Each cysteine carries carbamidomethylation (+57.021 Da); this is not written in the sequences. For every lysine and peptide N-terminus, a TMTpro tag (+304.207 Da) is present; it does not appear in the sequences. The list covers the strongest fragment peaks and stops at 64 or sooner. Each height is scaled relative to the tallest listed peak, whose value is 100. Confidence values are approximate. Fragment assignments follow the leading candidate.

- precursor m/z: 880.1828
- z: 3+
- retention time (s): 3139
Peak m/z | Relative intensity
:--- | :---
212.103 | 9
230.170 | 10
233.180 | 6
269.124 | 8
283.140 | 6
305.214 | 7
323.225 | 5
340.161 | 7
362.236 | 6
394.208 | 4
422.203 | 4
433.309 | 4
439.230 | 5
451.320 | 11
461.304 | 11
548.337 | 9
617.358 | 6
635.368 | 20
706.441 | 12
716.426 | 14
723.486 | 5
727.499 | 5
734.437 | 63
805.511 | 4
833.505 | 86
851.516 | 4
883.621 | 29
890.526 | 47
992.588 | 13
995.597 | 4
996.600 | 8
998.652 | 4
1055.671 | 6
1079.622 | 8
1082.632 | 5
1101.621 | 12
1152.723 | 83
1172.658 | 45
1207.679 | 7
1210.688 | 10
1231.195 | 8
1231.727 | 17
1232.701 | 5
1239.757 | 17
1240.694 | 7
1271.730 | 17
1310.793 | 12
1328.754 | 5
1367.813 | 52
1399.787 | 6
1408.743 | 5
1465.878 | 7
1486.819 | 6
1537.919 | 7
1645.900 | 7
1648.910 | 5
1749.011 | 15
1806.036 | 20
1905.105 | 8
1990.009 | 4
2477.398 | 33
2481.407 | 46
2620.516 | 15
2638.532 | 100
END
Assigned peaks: {"451.320": "y1+", "883.621": "y2+", "998.652": "y3+", "1055.671": "y4+", "1152.723": "y5+", "1239.757": "y6+", "1310.793": "y7+", "1367.813": "y8+", "1537.919": "y10+", "1749.011": "y12+", "1806.036": "y13+", "1905.105": "y14+", "362.236": "b1+", "461.304": "b2+", "548.337": "b3+", "635.368": "b4+", "734.437": "b5+", "833.505": "b6+", "890.526": "b7+", "1101.621": "b9+", "1172.658": "b10+", "1271.730": "b11+", "1328.754": "b12+", "1399.787": "b13+", "1486.819": "b14+", "617.358": "b4-H2O+", "716.426": "b5-H2O+", "433.309": "a2+", "706.441": "a5+", "805.511": "a6+", "2638.532": "prec+", "212.103": "PN internal", "269.124": "GPN internal", "283.140": "PNA internal", "340.161": "GPNA internal", "439.230": "PNAVG internal", "305.214": "whole tag"}
Hits:
1) GVSSVVGPNAVGASPGDKK (very strong)
Molecular formula: C97[13C]21H199N25[15N]6O35
Theoretical neutral mass: 2637.5272 Da
Precursor mass error: -0.2 ppm
Explained intensity: 75%
Bonds covered: 17 of 18
Protein match: DIS3-like exonuclease 2 (Dis3l2, A0A0G2K6W6)
Location: 18-36
Measured neutral mass: 2637.527 Da
Order not shown by the fragments: P8-N9

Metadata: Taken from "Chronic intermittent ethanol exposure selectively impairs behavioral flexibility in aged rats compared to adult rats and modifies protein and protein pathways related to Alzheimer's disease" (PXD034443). The biological material was derived from Rattus norvegicus. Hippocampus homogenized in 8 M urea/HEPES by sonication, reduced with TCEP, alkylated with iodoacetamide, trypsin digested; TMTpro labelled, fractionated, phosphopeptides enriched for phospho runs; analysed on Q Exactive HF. The sample: material: hippocampus; time: aged (70 weeks old at start); tmt mix: ethanol gavage and water gavage rats; fraction: 11. For digestion, trypsin was used. Note that the instrument was Q Exactive HF.